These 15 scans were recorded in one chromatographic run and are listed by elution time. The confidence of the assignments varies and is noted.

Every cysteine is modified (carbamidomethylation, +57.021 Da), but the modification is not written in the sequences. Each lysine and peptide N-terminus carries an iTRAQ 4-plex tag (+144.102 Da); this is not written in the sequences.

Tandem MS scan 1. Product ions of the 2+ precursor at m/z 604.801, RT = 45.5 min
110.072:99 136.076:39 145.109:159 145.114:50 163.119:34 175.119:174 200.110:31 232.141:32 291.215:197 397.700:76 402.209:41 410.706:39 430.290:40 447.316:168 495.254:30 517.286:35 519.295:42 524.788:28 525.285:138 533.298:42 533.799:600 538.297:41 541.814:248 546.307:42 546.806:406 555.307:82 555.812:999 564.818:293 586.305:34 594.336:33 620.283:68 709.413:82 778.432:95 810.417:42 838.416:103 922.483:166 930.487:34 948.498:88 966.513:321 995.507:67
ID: STS(ph)FDRK
ID confidence: 0.85
Other candidates: ST(ph)SFDRK (confidence 0.10)
The peaks do not settle the modification site.
Assignments (best match): whole tag (145.109), b1 (232.141), y1 (291.215), b3-H3PO4 (402.209), b6-H3PO4++ (410.706), y2-NH3 (430.290), y2 (447.316), parent-H3PO4++ (555.812), y4 (709.413), y5-H3PO4 (778.432)

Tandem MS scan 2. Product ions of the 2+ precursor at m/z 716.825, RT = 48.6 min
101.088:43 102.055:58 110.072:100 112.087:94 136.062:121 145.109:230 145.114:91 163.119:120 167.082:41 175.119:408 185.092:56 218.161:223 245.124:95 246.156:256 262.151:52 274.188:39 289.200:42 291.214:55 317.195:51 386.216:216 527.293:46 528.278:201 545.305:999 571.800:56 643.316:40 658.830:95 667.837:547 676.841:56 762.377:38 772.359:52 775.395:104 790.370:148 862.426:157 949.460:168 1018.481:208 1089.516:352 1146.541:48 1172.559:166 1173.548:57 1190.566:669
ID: TAS(ph)SSTEPSVSR
ID confidence: 0.99
Other candidates: none in contention
Assignments: immonium E (102.055), immonium R-NH3 (112.087), whole tag (145.109), internal PS-H2O (167.082), y1 (175.119), internal PS (185.092), a1 (218.161), y2-NH3 (245.124), b1 (246.156), y2 (262.151), a2 (289.200), b2 (317.195), b3-H3PO4 (386.216), y5-H2O (527.293), y5-NH3 (528.278), y5 (545.305), parent-H3PO4++ (667.837), y7 (775.395), b7-H3PO4 (790.370), y8 (862.426), y9 (949.460), y10-H3PO4 (1018.481), y11-H3PO4 (1089.516)

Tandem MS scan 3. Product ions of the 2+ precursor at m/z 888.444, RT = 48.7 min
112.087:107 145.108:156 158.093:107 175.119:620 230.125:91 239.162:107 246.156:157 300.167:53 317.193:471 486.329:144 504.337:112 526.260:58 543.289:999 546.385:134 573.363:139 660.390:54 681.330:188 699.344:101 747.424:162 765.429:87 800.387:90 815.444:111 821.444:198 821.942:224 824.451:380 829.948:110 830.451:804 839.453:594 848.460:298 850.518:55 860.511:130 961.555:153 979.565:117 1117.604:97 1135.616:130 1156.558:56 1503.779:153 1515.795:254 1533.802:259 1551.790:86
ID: SKSSSLTSS(ph)PEAAR
ID confidence: 0.95
Other candidates: none in contention
Assignments: immonium R-NH3 (112.087), whole tag (145.108), y1-NH3 (158.093), y1 (175.119), y2 (246.156), y3-NH3 (300.167), y3 (317.193), b2-H2O (486.329), b2 (504.337), y5-NH3 (526.260), y5 (543.289), b3-H2O (573.363), b4-H2O (660.390), y7-H3PO4 (699.344), b5-H2O (747.424), b5 (765.429), y8-H3PO4 (800.387), parent-H3PO4++ (839.453), b6-H2O (860.511), b7-H2O (961.555), b7 (979.565), b9-H3PO4 (1135.616), b13-H3PO4 (1503.779)

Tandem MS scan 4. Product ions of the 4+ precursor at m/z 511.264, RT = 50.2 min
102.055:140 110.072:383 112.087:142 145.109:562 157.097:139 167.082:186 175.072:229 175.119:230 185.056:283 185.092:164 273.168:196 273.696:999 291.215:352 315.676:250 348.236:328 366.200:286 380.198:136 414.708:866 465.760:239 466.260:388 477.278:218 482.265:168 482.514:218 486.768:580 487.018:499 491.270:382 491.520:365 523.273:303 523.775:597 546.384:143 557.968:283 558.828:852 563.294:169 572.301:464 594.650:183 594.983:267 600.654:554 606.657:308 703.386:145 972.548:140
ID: QGSGRES(ph)PSLVSREGK
ID confidence: 0.98
Other candidates: none in contention
Assignments: immonium E (102.055), immonium R-NH3 (112.087), whole tag (145.109), b1 (273.168), y1 (291.215), b5++ (315.676), y2 (348.236), b6++ (380.198), b7-H3PO4++ (414.708), y3 (477.278), parent-H3PO4++++ (486.768), parent-H3PO4++++ 13C (487.018), y9++ (558.828), b10-H3PO4++ (563.294), y5-NH3 (703.386)

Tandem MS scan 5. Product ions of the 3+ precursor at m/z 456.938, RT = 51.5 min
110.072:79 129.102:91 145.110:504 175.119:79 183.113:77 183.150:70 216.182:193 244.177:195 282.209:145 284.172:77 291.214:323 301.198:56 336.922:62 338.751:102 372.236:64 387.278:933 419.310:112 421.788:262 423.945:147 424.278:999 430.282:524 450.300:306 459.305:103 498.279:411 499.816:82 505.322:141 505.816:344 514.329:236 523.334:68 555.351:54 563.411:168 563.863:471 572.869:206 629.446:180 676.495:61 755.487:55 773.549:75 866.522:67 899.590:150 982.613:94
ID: VQGS(ph)PLKK
ID confidence: 0.99
Other candidates: none in contention
Assignments: whole tag (145.110), a1 (216.182), b1 (244.177), y2++ (282.209), y1 (291.214), y3++ (338.751), b2 (372.236), y4++ (387.278), y5-H3PO4++ (421.788), parent-H3PO4+++ (424.278), y6-H3PO4++ (450.300), b4-H3PO4 (498.279), y7-H3PO4++ (514.329), y2 (563.411), y3 (676.495), y4 (773.549), y6-H3PO4 (899.590)

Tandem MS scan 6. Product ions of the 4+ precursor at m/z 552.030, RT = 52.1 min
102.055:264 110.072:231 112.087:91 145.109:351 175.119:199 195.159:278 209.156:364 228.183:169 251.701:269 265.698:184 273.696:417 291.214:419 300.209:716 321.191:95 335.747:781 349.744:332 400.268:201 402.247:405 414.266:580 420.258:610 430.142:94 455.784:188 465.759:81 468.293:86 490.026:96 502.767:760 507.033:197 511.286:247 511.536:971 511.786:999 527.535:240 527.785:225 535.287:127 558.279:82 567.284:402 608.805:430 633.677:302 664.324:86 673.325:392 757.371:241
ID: KIS(ph)VEM(ox)EGQRQDEK
ID confidence: 0.99
Other candidates: none in contention
Assignments: immonium E (102.055), immonium R-NH3 (112.087), whole tag (145.109), b1++ (209.156), b2++ (265.698), y1 (291.214), b3-H3PO4++ (300.209), b4-H3PO4++ (349.744), y2-H2O (402.247), b5-H3PO4++ (414.266), y2 (420.258), y7++ (502.767), parent-H3PO4++++ (527.535), parent-H3PO4++++ 13C (527.785), y3 (535.287), y8-H2O++ (558.279), y8++ (567.284)

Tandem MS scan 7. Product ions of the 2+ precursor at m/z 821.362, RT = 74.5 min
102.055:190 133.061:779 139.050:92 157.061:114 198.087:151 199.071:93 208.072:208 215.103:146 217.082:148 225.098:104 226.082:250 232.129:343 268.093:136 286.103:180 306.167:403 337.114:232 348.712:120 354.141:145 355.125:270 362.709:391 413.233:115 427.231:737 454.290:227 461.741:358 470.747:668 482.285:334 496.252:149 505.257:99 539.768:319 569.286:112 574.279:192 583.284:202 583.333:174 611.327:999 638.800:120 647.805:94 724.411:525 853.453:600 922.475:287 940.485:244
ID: ISHELESS(ph)SSEVN
ID confidence: 0.40
Other candidates: ISHELESSS(ph)SEVN (confidence 0.25); ISHELESSSS(ph)EVN (confidence 0.25); ISHELES(ph)SSSEVN (confidence 0.10)
The peaks do not settle the modification site.
Assignments (best match): immonium E (102.055), y1 (133.061), internal ES-H2O (199.071), y2-NH3 (215.103), internal ES (217.082), internal SH (225.098), y2 (232.129), internal SHE (354.141), b6++ (427.231), a3 (454.290), b7-H2O++ (461.741), b7++ (470.747), b3 (482.285), b8-H3PO4++ (505.257), a4 (583.333), b4 (611.327), b5 (724.411), b6 (853.453), b7-H2O (922.475), b7 (940.485)

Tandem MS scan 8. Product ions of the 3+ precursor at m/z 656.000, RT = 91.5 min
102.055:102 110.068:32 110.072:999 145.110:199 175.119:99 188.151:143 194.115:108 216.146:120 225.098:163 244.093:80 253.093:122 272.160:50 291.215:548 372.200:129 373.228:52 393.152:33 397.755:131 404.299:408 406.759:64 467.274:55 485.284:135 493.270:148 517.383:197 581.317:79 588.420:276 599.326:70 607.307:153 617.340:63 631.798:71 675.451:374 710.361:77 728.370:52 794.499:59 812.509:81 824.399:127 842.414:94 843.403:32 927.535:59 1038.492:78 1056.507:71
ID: ASS(ph)LNENVDHSALLK
ID confidence: 0.65
Other candidates: AS(ph)SLNENVDHSALLK (confidence 0.30)
The peaks do not settle the modification site.
Assignments (best match): immonium E (102.055), immonium H (110.072), whole tag (145.110), a1 (188.151), b1 (216.146), internal HS (225.098), internal NE (244.093), internal DH (253.093), internal SAL (272.160), y1 (291.215), b3-H3PO4 (372.200), y6-H2O++ (397.755), y2 (404.299), y6++ (406.759), b4-H3PO4 (485.284), y3 (517.383), y4 (588.420), b5-H3PO4 (599.326), y5 (675.451), b6-H3PO4 (728.370), y6-H2O (794.499), y6 (812.509), b7-H3PO4 (842.414), y7 (927.535), b9-H3PO4 (1056.507)

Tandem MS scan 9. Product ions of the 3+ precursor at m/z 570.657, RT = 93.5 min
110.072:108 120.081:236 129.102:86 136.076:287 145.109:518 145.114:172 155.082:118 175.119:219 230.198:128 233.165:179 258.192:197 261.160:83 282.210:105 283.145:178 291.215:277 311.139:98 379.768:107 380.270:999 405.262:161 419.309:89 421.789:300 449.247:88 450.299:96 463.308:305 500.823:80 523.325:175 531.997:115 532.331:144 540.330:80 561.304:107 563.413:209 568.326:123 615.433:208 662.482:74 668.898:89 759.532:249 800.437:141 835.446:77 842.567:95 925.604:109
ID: IFYTTT(ph)PVKK
ID confidence: 0.95
Other candidates: none in contention
Assignments: immonium F (120.081), immonium Y (136.076), whole tag (145.109), a1 (230.198), b1 (258.192), y2++ (282.210), internal FY-CO (283.145), y1 (291.215), internal FY (311.139), y4++ (380.270), b2 (405.262), y5-H3PO4++ (421.789), a3 (540.330), y2 (563.413), b3 (568.326), y3 (662.482), y4 (759.532), y5-H3PO4 (842.567)

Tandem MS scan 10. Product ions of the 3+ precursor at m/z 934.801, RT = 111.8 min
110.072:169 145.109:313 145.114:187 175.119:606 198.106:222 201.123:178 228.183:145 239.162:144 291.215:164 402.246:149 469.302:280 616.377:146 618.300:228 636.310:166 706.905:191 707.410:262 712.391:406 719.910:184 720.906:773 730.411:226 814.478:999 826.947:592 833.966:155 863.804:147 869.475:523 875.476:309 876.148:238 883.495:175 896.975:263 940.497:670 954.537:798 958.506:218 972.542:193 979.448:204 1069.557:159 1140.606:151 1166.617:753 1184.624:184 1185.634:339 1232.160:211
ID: RVS(ph)QDLDVEKPDAS(ph)PTSLQLR
ID confidence: 0.90
Other candidates: none in contention
Assignments: whole tag (145.109), y1 (175.119), internal SL (201.123), internal EK (402.246), b3-H3PO4 (469.302), y5 (616.377), b5-H3PO4 (712.391), y12-H3PO4++ (719.910), b10-H3PO4++ (720.906), y7 (814.478), b12-H3PO4++ (826.947), y14-H3PO4++ (833.966), y8-H3PO4 (883.495), b7-H3PO4 (940.497), y9-H3PO4 (954.537), y10-H3PO4 (1069.557), y11-H3PO4 (1166.617)

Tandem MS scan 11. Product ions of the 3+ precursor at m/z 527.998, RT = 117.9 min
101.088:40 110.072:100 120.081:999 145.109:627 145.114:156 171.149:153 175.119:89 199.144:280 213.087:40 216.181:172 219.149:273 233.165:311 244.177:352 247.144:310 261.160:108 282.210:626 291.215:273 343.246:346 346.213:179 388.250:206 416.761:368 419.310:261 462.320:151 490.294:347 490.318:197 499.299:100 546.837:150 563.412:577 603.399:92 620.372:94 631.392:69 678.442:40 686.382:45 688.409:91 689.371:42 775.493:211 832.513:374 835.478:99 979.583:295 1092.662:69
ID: VVFIFGPDKK
ID confidence: 0.99
Other candidates: none in contention
Assignments: immonium F (120.081), whole tag (145.109), internal PD (213.087), a1 (216.181), internal VF-CO (219.149), internal FI-CO (233.165), b1 (244.177), internal VF (247.144), internal FI (261.160), y2++ (282.210), y1 (291.215), b2 (343.246), y4++ (388.250), y5++ (416.761), a3 (462.320), y6++ (490.294), b3 (490.318), y7++ (546.837), y2 (563.412), b4 (603.399), y8++ (620.372), y3 (678.442), y4 (775.493), y5 (832.513), y6 (979.583), y7 (1092.662)

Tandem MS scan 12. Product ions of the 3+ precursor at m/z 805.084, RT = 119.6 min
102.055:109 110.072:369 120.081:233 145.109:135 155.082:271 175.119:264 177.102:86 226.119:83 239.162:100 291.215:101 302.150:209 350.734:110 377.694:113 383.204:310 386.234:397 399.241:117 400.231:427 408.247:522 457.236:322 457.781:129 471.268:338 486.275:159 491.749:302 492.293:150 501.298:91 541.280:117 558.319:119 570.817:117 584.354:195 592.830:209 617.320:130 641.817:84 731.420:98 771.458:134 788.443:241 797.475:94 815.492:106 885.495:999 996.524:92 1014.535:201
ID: KTS(ph)LDVSNSVEPGFLAPGAR
ID confidence: 0.60
Other candidates: KT(ph)SLDVSNSVEPGFLAPGAR (confidence 0.35)
The peaks do not settle the modification site.
Assignments (best match): immonium E (102.055), immonium F (120.081), whole tag (145.109), internal PG (155.082), y1 (175.119), internal APG (226.119), internal PGF (302.150), b4-H3PO4++ (350.734), y4-NH3 (383.204), y4 (400.231), b5-H3PO4++ (408.247), b5++ (457.236), b6-H3PO4++ (457.781), y5 (471.268), internal PGFLA (486.275), b7-H3PO4++ (501.298), b7-H2O++ (541.280), b8-H3PO4++ (558.319), y6 (584.354), b9-H2O++ (641.817), y7 (731.420), y8 (788.443), b5-H3PO4 (815.492), y9 (885.495), y10-H2O (996.524), y10 (1014.535)

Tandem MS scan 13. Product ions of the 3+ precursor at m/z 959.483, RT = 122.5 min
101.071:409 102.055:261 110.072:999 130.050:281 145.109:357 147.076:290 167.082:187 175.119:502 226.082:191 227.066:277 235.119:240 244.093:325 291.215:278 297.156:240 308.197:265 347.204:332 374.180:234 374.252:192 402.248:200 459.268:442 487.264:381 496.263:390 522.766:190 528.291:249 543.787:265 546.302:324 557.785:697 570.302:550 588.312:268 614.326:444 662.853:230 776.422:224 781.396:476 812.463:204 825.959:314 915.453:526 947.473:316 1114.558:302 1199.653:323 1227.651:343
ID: QDLRAEEQLPPLLSPPS(ph)PSTPHSR
ID confidence: 0.85
Other candidates: none in contention
Assignments: immonium Q (101.071), immonium E (102.055), immonium H (110.072), whole tag (145.109), y1 (175.119), internal LPP (308.197), y4 (496.263), y10-H3PO4++ (522.766), b8++ (557.785), b9++ (614.326), b10++ (662.853), y15-H3PO4++ (776.422), y7 (781.396), y9-H3PO4 (947.473), b8 (1114.558), a9 (1199.653), b9 (1227.651)

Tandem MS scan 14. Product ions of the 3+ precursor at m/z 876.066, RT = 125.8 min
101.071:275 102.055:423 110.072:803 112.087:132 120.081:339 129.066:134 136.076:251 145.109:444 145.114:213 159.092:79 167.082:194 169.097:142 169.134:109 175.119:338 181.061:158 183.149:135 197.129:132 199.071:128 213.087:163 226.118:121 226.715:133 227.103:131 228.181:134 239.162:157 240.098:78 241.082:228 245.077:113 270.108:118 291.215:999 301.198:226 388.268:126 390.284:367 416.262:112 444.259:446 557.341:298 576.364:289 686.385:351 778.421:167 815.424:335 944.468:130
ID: VAELEEEQS(ph)QGSSSYSDWVK
ID confidence: 0.20
Other candidates: VAELEEEQSQGSSSY(ph)SDWVK (confidence 0.15); VAELEEEQSQGSSS(ph)YSDWVK (confidence 0.15); VAELEEEQSQGSS(ph)SYSDWVK (confidence 0.15)
The peaks do not settle the modification site.
Assignments (best match): immonium Q (101.071), immonium E (102.055), immonium Y (136.076), whole tag (145.109), immonium W (159.092), y1 (291.215), y2 (390.284), a3 (416.262), b3 (444.259), b4 (557.341), y3 (576.364), b5 (686.385), y5 (778.421), b6 (815.424), b7 (944.468)

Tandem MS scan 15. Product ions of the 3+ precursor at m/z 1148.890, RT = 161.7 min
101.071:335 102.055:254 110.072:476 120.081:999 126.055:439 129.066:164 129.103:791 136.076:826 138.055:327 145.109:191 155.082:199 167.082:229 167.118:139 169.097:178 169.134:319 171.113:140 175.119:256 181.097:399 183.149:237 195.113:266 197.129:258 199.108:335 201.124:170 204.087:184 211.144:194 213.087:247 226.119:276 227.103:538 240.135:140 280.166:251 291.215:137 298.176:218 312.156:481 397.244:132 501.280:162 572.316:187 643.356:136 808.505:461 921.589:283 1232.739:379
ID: VAGEAAET(ph)DSEPEPEPT(ph)VVPVDLPPLVVQR
ID confidence: 0.25
Other candidates: VAGEAAET(ph)DS(ph)EPEPEPTVVPVDLPPLVVQR (confidence 0.25); VAGEAAETDS(ph)EPEPEPT(ph)VVPVDLPPLVVQR (confidence 0.05)
The peaks do not settle the modification site.
Assignments (best match): immonium Q (101.071), immonium E (102.055), whole tag (145.109), y1 (175.119), b4 (501.280), b5 (572.316), b6 (643.356), y7 (808.505), y8 (921.589), y11 (1232.739)

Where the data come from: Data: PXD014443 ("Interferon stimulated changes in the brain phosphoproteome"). This sample is of Mus musculus origin. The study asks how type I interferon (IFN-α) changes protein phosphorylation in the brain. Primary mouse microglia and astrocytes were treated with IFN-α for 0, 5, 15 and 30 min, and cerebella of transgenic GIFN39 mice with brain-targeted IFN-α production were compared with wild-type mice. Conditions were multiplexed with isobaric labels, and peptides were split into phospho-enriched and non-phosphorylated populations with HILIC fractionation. Experimental condition: material: primary astrocytes; extract: singly phosphorylated peptides; fraction: 2. Enzyme: trypsin. Source instrument: Q Exactive.